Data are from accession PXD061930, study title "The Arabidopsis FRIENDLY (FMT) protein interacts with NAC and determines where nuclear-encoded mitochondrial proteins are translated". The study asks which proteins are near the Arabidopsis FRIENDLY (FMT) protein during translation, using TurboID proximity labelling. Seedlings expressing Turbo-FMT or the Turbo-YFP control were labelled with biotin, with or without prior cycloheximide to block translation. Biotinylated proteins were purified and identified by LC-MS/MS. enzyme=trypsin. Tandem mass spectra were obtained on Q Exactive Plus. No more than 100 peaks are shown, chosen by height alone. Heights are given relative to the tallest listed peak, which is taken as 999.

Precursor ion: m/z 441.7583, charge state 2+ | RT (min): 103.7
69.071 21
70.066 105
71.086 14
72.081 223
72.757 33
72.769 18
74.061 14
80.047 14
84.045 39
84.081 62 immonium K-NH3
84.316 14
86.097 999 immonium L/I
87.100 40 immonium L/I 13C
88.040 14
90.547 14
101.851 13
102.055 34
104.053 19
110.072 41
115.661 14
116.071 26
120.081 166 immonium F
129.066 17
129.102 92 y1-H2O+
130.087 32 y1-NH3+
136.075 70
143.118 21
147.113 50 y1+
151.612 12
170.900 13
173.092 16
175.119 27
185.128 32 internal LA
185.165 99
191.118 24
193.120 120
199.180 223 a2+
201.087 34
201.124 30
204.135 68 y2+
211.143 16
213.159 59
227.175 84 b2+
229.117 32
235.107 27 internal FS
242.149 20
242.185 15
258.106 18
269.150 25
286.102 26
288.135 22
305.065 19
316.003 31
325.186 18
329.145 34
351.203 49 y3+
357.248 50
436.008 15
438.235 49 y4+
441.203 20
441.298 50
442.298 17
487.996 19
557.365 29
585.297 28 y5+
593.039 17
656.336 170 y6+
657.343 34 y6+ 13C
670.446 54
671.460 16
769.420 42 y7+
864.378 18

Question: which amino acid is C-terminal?
That is lysine (K).

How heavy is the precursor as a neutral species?
Neutral mass: 881.502 Da; formula: (m/z − 1.00728) × 2.

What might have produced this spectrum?
ILAFSFGK (confidence 99%)

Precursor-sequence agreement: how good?
The calculated m/z equals 441.7578; accordingly, the error equals +1.1 ppm.